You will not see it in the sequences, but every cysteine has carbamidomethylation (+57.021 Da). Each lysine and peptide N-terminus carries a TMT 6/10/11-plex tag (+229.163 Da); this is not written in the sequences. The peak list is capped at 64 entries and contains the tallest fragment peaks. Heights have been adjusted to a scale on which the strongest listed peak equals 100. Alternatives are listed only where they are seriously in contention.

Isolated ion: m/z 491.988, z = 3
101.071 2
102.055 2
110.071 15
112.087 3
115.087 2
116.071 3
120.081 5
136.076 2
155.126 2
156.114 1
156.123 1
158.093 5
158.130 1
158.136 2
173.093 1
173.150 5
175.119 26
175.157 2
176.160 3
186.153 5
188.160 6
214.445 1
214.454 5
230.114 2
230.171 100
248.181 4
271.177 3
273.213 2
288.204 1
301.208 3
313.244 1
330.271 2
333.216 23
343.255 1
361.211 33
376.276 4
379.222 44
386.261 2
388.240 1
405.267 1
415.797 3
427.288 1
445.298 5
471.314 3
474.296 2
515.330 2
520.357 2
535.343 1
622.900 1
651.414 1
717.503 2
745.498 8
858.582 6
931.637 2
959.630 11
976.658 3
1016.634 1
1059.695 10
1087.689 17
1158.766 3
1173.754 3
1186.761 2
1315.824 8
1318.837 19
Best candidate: ASKLTQVLR
Probability correct: 0.99
Share of listed intensity explained: 49% | Cleavages seen: 8 of 8 | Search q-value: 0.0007 | Neutral mass: 1472.942 Da
Fragment assignments: 230.171 (intact tag), 175.119 (y1), 1087.689 (b6), 959.630 (b5), 1059.695 (a6), 745.498 (b3), 858.582 (b4), 158.093 (y1-NH3), 471.314 (b5-H2O++), 1158.766 (a7), 271.177 (y2-NH3), 1173.754 (y8), 112.087 (immonium R-NH3), 301.208 (b1), 101.071 (immonium Q), 273.213 (a1), 717.503 (a3), 1186.761 (b7), 931.637 (a5), 515.330 (y4), 388.240 (b2), 535.343 (b6-H2O++), 288.204 (y2)

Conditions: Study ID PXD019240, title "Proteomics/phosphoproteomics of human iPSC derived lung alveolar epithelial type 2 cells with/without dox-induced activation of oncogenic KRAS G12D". This one is from Homo sapiens. Recorded for this sample: strain: iPSC line with NKX2-1 GFP and SFTPC tdTomato reporters; material: iPSC-derived alveolar epithelial type 2 cells; genotype: doxycycline-inducible KRAS G12D in AAVS1; extract: whole proteome; tmt mix: doxycycline vs vehicle. Protein digestion was performed with trypsin. MS instrument: Q Exactive HF-X. Fragment m/z values are singly charged equivalents where a charge could be assigned, and as recorded otherwise.